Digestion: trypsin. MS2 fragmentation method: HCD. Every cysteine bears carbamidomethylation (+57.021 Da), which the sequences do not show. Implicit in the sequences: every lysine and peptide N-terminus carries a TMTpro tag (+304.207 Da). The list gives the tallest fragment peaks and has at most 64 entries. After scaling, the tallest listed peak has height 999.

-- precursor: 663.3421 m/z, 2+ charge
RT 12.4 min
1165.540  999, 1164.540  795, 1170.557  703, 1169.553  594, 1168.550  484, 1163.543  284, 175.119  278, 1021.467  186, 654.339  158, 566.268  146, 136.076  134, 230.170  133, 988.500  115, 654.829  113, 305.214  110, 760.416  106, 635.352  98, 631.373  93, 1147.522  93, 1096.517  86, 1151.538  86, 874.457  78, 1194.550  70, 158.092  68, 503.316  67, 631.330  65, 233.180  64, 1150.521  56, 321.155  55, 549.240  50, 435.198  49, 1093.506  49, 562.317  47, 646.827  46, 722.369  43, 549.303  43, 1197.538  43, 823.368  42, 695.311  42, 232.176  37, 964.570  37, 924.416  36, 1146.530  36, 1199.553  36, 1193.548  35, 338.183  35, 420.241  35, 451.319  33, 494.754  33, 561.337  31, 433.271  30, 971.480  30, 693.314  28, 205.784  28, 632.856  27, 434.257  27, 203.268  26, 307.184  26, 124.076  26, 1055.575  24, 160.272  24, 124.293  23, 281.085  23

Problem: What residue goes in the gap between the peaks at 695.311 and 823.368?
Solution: Observed difference: 128.057. Matching residue: glutamine (Q). Residue mass: 128.059.

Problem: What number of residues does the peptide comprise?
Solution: Peptide length = 8 residues.

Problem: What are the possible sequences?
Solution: {"PTQENNYR": 0.99}

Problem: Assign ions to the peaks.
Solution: y1 175.119, y2 338.183, y4 566.268, y5 695.311, y6 823.368, y7 924.416, b2 503.316, b3 631.373, b4 760.416, b5 874.457, b6 988.500, y1-NH3 158.092, y2-NH3 321.155, y3-NH3 435.198, y4-NH3 549.240, b6-NH3 971.480, prec-H2O^2+ 654.339, prec-NH3^2+ 654.829, imm(Y) 136.076, whole tag 305.214

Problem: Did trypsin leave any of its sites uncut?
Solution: None were missed.